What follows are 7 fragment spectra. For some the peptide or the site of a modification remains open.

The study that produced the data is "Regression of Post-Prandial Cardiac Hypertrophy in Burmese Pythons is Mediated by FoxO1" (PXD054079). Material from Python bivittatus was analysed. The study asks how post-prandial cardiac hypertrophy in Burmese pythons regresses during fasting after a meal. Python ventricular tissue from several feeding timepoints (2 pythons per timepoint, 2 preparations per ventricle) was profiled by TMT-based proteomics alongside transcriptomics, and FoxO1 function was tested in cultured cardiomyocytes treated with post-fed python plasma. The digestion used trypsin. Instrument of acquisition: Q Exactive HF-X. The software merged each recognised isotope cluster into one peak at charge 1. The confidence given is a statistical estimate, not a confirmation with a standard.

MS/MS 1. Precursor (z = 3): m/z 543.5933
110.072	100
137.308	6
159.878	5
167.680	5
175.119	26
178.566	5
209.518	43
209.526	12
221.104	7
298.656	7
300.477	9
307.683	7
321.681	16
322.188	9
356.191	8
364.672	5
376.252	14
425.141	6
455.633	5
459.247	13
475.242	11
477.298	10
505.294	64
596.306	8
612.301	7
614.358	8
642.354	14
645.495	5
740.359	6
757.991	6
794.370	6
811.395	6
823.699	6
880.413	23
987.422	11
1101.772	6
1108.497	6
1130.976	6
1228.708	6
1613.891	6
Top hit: [TMTpro]-AEHC[Carbamidomethyl]SQH[Oxidation]HFR (confidence 0.55); or [TMTpro]-AEHC[Carbamidomethyl]SQHH[Oxidation]FR (confidence 0.10)
The peaks do not settle the modification site.
Peak identities (top candidate): Imm-H 110.072, b2 505.294, y1 175.119, b3(2+) 321.681, b3 642.354, b1 376.252, y3 459.247, y7 987.422, a2 477.298, y2 322.188, a3 614.358, y4 612.301, y5 740.359

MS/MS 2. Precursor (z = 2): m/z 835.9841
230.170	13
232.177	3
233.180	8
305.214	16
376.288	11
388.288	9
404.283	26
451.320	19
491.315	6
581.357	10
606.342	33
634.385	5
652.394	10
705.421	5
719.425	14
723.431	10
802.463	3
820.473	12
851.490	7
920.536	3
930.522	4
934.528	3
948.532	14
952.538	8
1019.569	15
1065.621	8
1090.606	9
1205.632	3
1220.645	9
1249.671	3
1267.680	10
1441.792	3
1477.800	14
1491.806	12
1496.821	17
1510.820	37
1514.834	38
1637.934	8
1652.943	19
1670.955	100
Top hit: [TMTpro]-SDVLTTPW[Oxidation]K[TMTpro] (confidence 0.50); or [TMTpro]-SDVLTTP[Oxidation]WK[TMTpro] (confidence 0.20)
The peaks do not settle the modification site.
Peak identities (top candidate): precursor 1670.955, b3 606.342, y1 451.320, tag ion 305.214, b4 719.425, b5 820.473, b8 1220.645, y6 1065.621, y5 952.538, y4 851.490, b5-H2O 802.463, y5-H2O 934.528

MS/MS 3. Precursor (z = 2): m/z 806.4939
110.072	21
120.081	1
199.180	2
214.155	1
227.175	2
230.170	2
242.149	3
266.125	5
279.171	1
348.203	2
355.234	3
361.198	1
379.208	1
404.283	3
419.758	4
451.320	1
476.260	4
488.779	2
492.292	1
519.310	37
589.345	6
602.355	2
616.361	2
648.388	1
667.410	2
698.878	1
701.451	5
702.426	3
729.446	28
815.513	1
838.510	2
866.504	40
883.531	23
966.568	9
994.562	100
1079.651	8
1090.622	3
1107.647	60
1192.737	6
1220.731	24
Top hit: [TMTpro]-VDPLHQLILLF (confidence 0.99)
Peak identities: b6 994.562, b7 1107.647, b5 866.504, b2 519.310, b4 729.446, b8 1220.731, y7 883.531, Imm-H 110.072, a6 966.568, a7 1079.651, a8 1192.737, internal-PLHQL 589.345, internal-HQ 266.125, a4 701.451, internal-PLHQ 476.260, internal-QLI 355.234, b7-NH3 1090.622, internal-PLHQLI 702.426, b1 404.283, internal-QL 242.149, b9(2+) 667.410, internal-LI 227.175, internal-PLH 348.203, internal-LI-CO 199.180, a5 838.510, b6-H2O(2+) 488.779, b3 616.361, b8-NH3(2+) 602.355, internal-LHQ 379.208, y2 279.171, internal-QL-CO 214.155, Imm-F 120.081, internal-LHQL 492.292

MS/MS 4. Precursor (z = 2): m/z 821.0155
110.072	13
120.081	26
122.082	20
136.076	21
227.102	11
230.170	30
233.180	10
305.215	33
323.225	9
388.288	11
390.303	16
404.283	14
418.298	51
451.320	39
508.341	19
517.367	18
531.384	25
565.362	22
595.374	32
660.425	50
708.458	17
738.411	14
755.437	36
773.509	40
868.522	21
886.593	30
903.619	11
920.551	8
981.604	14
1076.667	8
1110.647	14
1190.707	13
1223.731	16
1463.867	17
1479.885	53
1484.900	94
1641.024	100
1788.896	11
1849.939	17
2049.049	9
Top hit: [TMTpro]-LLELLW[Trp->Kynurenin]NK[TMTpro] (confidence 0.90)
Peak identities: precursor 1641.024, b1 418.298, b3 660.425, b4 773.509, y1 451.320, y3 755.437, tag ion 305.215, b5 886.593, b2 531.384, y2 565.362, y4 868.522, y7 1223.731, a1 390.303, y3-NH3 738.411, y6 1110.647, y5 981.604, b7 1190.707, b6 1076.667

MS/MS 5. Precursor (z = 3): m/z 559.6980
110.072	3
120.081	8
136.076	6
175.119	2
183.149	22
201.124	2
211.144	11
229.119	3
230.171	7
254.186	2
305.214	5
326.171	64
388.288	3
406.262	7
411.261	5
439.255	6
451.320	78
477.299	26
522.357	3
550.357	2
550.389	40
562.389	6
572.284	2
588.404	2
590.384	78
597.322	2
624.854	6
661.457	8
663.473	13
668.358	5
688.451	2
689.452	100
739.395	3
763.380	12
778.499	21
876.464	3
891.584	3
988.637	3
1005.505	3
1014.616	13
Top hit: [TMTpro]-TALVPLDLVK[TMTpro] (confidence 0.99)
Peak identities: b4 689.452, y1 451.320, b3 590.384, internal-PLD 326.171, y2 550.389, b2 477.299, internal-PL-CO 183.149, y4 778.499, y3 663.473, b7 1014.616, internal-PL 211.144, a4 661.457, b1 406.262, internal-PLDL 439.255, a3 562.389, tag ion 305.214, y5 891.584, y6 988.637, internal-LD 229.119, internal-LD-CO 201.124

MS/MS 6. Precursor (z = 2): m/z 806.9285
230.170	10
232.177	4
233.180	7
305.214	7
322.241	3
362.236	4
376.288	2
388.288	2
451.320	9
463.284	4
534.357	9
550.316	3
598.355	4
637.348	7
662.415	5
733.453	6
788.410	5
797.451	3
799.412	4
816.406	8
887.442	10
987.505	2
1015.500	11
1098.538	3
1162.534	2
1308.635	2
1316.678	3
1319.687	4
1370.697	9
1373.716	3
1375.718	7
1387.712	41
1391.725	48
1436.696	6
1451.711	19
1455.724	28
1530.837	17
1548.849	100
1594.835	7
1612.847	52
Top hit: [TMTpro]-GTSSYAQM[Dioxidation]K[TMTpro] (confidence 0.40)
Peak identities: precursor 1612.847, y1 451.320, tag ion 305.214, b4 637.348, b1 362.236, b2 463.284, b3 550.316, b8 1162.534

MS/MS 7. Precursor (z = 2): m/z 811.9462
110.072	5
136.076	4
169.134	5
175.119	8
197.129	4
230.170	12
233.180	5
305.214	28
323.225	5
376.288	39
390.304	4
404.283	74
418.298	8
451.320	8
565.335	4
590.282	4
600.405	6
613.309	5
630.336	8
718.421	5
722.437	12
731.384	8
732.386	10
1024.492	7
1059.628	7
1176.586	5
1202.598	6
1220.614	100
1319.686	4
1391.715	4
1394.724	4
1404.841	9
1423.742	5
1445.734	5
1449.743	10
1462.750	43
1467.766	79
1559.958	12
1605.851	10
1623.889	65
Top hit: [TMTpro]-VPVYETPVGW[Oxidation]R (confidence 0.55); or [TMTpro]-VPVYETP[Oxidation]VGWR (confidence 0.20)
The peaks do not settle the modification site.
Peak identities (top candidate): b1 404.283, a1 376.288, tag ion 305.214, y1 175.119, y6 731.384, y5 630.336, b3 600.405, y5-NH3 613.309, Imm-Y 136.076, internal-PVYET 590.282